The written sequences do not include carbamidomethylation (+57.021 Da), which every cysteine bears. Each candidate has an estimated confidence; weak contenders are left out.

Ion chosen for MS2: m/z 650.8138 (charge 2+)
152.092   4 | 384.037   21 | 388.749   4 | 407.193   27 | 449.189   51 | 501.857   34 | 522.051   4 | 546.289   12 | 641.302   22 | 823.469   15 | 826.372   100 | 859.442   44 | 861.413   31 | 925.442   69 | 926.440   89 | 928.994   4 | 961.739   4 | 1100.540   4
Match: DFIVANYAEMK
Probability correct: 0.99
Modifications: none
Formula: C59H89N13O18S
Precursor error: -3.0 ppm
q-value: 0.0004
Protein match: NADH:ubiquinone oxidoreductase B8 subunit (CHLRE_16g679500v5, Q6V9A9)
Species: Chlamydomonas reinhardtii
Order taken from the database: D1-I3, N6-A8, E9-K11
Fragment assignments: y7 (826.37), y8 (925.44), y3 (407.19), b5 (546.29)

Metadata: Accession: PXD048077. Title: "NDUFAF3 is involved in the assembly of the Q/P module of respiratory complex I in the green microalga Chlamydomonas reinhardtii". Organism(s): Chlamydomonas reinhardtii. Sample conditions: material: purified mitochondria; extract: immunoprecipitation eluate. Digestion enzyme: trypsin. Which instrument? Q Exactive.